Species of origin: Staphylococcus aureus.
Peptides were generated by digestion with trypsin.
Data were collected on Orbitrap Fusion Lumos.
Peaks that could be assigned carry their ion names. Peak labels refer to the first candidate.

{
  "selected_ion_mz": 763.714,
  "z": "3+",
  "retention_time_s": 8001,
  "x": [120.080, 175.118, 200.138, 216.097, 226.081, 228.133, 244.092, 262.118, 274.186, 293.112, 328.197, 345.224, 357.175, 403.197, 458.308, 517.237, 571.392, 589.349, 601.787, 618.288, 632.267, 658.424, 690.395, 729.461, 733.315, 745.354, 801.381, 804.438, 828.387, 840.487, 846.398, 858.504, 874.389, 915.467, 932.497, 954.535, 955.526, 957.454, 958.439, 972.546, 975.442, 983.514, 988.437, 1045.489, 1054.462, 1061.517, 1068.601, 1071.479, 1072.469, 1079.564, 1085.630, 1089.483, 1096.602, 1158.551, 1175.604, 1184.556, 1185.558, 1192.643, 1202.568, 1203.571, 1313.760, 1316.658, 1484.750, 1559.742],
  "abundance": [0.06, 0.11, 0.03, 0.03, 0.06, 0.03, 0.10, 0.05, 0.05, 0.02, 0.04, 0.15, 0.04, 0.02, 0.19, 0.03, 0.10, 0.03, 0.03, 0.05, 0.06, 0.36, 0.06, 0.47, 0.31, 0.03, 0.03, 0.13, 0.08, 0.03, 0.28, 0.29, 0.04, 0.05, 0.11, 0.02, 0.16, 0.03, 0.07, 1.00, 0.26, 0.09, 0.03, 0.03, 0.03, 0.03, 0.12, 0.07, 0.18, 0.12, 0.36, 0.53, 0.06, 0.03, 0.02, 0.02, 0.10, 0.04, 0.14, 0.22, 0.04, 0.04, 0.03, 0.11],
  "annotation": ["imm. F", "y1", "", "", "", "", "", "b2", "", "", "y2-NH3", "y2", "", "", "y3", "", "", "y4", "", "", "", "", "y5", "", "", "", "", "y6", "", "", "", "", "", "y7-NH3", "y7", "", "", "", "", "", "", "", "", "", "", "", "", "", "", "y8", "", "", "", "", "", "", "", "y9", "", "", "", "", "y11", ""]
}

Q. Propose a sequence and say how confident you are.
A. FNVSEEVYEIFQNTMLK[Acetyl]R (0.90)

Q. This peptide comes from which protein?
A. Transketolase (tkt, P66962), residues 285 to 302.

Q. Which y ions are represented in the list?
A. y1, y2, y3, y4, y5, y6, y7, y8, y9 and y11.

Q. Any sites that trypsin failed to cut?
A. The peptide contains none.